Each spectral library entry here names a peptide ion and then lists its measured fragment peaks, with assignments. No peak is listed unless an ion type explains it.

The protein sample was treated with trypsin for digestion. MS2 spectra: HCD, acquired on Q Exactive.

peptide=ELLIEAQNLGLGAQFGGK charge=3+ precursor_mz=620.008
187.108 [3] <y2-NH3>
199.181 [25] <internal LL-CO>
200.103 [13] <internal AQ>
200.139 [4] <internal NL-CO>
204.134 [6] <y2>
215.139 [43] <a2>
225.122 [8] <b2-H2O>
227.176 [17] <internal LL>
228.134 [9] <internal NL>
242.150 [6] <internal LGA>
243.111 [8] <internal QN>
243.134 [53] <b2>
257.124 [13] <internal GAQ>
261.156 [36] <y3>
299.173 [4] <internal GLGA>
311.135 [9] <internal EAQ-H2O>
314.144 [6] <internal AQN>
329.144 [3] <internal EAQ>
338.209 [16] <b3-H2O>
356.221 [32] <b3>
404.192 [3] <internal GAQF>
408.226 [56] <y4>
442.230 [4] <internal IEAQ>
451.291 [16] <b4-H2O>
469.294 [4] <b4>
519.259 [18] <y5-NH3>
580.330 [5] <b5-H2O>
598.336 [15] <b5>
607.317 [19] <y6>
647.311 [4] <y7-NH3>
664.343 [100] <y7>
669.374 [5] <b6>
777.428 [24] <y8>
797.437 [4] <b7>
834.448 [78] <y9>
1061.567 [10] <y11>
Estimated probability: 99%